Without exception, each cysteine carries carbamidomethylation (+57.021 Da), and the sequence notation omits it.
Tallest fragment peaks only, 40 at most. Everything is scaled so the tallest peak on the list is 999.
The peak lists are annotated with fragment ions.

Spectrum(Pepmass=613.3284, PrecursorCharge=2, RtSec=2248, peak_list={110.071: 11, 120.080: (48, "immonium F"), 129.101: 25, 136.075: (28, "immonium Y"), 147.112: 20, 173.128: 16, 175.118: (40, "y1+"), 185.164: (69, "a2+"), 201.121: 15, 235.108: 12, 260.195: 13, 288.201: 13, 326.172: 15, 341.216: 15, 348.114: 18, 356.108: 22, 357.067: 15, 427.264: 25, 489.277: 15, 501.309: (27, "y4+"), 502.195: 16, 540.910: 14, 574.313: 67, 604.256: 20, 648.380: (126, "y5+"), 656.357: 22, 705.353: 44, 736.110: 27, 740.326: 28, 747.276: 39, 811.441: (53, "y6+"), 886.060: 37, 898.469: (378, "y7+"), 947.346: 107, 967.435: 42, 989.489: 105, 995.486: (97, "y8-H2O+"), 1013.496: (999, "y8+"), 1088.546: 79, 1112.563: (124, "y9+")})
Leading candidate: LVDSYFNIVR (prob. 99%)
Modified residues: none | Explained intensity: 69% | Protein match: GED domain-containing protein (PPAR00522_LOCUS9853, A0A7S0V404) | Location: 315-324 | Order taken from the database: N7-V9

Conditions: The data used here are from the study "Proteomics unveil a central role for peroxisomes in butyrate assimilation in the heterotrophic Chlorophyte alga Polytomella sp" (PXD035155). The origin of the sample is Polytomella sp. SAG 198.80. Sample conditions: strain: SAG 198.80; material: cells; medium: HAP medium with acetate (1 gC/L); time: exponential growth phase. Digestion: trypsin. Spectra were acquired on Q Exactive HF.